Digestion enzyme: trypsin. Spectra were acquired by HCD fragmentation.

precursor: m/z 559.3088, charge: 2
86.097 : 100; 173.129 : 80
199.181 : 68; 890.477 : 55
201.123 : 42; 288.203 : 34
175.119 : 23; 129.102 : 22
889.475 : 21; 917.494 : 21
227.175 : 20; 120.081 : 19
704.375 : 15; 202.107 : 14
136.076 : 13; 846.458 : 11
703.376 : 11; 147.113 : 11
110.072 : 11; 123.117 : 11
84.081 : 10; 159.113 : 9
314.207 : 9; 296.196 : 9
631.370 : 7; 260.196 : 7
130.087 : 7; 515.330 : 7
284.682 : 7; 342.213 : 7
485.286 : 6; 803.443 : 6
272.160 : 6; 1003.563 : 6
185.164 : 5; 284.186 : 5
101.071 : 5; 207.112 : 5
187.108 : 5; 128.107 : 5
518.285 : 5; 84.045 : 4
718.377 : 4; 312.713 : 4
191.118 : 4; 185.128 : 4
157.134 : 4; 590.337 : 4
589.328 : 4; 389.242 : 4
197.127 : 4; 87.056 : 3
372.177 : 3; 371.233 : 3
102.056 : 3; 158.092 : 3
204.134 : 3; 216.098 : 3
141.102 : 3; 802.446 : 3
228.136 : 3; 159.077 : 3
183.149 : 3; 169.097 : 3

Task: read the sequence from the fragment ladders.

The precursor m/z of 559.3088 at charge 2+ translates to a neutral mass of 1116.603 Da.

y series (read from the C-terminus; start 19.018, water plus a proton):
y1 147.113: +128.095 = K
y2 260.196: +113.083 = L/I
y3 389.242: +129.046 = E
y4 518.285: +129.043 = E
y5 631.370: +113.085 = L/I
y7 846.458: +215.088 = possibly N + T, or Q + S (order not shown)
y8 917.494: +71.036 = A
Remainder from the last y ion to MH+: 200.12 = possibly L/I + S, or T + V (order not shown)

b ions read from the N-terminal end; the starting point is a proton (1.007):
b2 201.123: +200.116 = possibly L/I + S, or T + V (order not shown)
b3 272.160: +71.037 = A

Partial sequence: [200.116]A[215.088]LEELK. L is written for L/I.

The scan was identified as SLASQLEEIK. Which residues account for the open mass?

SL weighs 200.116, for the gap of 200.116.
SQ weighs 215.091, for the gap of 215.088.
Its calculated mass is 1116.603 Da, and the precursor gives 1116.603.

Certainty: 99%
Peak assignments:
147.11,y1
260.20,y2
389.24,y3
518.29,y4
631.37,y5
846.46,y7
917.49,y8
201.12,b2
272.16,b3
129.10,y1-H2O
130.09,y1-NH3
371.23,y3-H2O
173.13,a2
372.18,internal-LEE
84.05,E-H2O immonium
84.08,K-NH3 immonium
86.10,L/I immonium
101.07,Q immonium
102.06,E immonium
Probably mixed in: IISVNSVDLR, 2+, precursor 558.32. Ions: y1 175.12, b2 227.18, y2 288.20, b3 314.21, y5 589.33, y6 703.38, y7 802.45, y8 889.48